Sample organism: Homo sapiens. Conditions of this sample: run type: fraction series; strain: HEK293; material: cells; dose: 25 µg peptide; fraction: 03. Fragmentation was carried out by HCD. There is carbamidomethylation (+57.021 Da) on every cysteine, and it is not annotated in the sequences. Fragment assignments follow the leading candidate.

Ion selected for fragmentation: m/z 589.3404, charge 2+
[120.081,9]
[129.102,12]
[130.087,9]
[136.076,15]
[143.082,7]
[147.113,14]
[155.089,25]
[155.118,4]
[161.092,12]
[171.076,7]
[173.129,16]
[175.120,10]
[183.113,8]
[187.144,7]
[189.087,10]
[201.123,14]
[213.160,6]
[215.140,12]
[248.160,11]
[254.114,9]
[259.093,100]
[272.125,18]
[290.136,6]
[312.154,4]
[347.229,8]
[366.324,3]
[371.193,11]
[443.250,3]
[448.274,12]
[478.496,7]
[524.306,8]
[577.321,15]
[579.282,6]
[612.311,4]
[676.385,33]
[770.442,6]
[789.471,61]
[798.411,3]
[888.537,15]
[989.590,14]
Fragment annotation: y1-H2O = 129.102, y1-NH3 = 130.087, y1 = 147.113, a2 = 161.092, b2-H2O = 171.076, int(TV-CO) = 173.129, int(TV-H2O) = 183.113, b2 = 189.087, int(TV) = 201.123, int(VL) = 213.160, y2 = 248.160, b3-H2O = 272.125, b3 = 290.136, y3 = 347.229, b4-H2O = 371.193, int(LVET) = 443.250, y4 = 448.274, y5 = 577.321, y6 = 676.385, y7 = 789.471, y8 = 888.537, y9 = 989.590
Candidates: {"TSTVLVETVTK": "high"}
Modifications: none
Molecular formula: C51H92N12O19
Calculated mass: 1176.6602 Da
Mass error: +5.2 ppm
Source protein: Filamin-C (FLNC, Q14315)
Protein's organism: Homo sapiens